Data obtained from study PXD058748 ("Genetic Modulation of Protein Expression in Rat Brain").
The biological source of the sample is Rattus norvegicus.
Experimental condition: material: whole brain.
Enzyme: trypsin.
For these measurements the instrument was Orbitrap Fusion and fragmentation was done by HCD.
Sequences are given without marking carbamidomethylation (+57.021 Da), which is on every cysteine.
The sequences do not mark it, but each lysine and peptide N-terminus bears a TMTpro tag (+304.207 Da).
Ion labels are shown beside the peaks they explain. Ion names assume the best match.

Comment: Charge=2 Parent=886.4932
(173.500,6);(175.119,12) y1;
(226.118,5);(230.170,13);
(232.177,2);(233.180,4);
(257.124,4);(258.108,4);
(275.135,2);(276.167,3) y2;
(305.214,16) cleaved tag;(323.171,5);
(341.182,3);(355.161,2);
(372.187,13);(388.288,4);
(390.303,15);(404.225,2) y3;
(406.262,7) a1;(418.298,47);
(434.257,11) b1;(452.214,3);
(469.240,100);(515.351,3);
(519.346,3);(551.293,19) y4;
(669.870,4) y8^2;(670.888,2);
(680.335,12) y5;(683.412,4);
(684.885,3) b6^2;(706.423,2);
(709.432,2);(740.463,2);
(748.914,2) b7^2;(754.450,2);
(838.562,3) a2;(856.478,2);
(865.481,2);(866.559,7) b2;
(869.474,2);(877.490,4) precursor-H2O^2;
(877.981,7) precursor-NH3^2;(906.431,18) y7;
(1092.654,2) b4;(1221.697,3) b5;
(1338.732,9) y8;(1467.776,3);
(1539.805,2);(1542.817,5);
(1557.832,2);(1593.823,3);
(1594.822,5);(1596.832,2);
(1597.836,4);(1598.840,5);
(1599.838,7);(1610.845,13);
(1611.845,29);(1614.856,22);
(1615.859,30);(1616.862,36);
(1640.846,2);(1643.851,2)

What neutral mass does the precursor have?
From (m/z − 1.00728) × 2 we get 1770.972 Da.

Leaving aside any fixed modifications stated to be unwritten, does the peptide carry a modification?
None.

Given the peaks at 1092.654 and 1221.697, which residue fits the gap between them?
Delta = 129.043; match: glutamate (E) (residue mass 129.043).

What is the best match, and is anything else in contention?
{"EKPEEFQTR": "99%"}

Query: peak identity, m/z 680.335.
That's y5 at m/z 680.335, in other words the last 5 residues (EFQTR), charge 1+.

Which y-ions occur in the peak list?
y1, y2, y3, y4, y5, y7 and y8.

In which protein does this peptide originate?
Catenin alpha-2 (Ctnna2, A0ABK0LFY4), residues 933 to 941.